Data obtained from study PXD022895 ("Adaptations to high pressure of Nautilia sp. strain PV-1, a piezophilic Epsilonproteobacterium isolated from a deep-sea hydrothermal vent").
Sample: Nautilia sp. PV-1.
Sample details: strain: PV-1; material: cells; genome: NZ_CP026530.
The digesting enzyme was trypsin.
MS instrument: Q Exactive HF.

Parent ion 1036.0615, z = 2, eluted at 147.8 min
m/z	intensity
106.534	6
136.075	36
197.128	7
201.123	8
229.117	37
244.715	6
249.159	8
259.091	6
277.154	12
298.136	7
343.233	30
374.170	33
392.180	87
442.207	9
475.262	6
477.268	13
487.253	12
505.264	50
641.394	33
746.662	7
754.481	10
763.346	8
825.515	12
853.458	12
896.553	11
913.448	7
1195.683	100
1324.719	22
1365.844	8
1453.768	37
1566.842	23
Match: EVYLIEEPMAAAIGAGLPVK (confidence 0.99)
PTMs: none | Mass error: +0.6 ppm | Matched intensity: 90% | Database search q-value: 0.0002 | From protein: Cell shape-determining protein MreB (mreB, B9L774) | Location: 134-153 | Order not fixed by the main ion series: E1-V2, P8-A10, G14-L17, P18-K20
What each peak is:
Y immonium 136.075
internal PV 197.128
a2 201.123
b2 229.117
internal YL-CO 249.159
internal EE 259.091
internal YL 277.154
y3 343.233
b3-H2O 374.170
b3 392.180
internal PMAAA 442.207
a4 477.268
b4-H2O 487.253
b4 505.264
y7 641.394
y8 754.481
y9 825.515
y10 896.553
y13 1195.683
y14 1324.719
y15 1453.768
y16 1566.842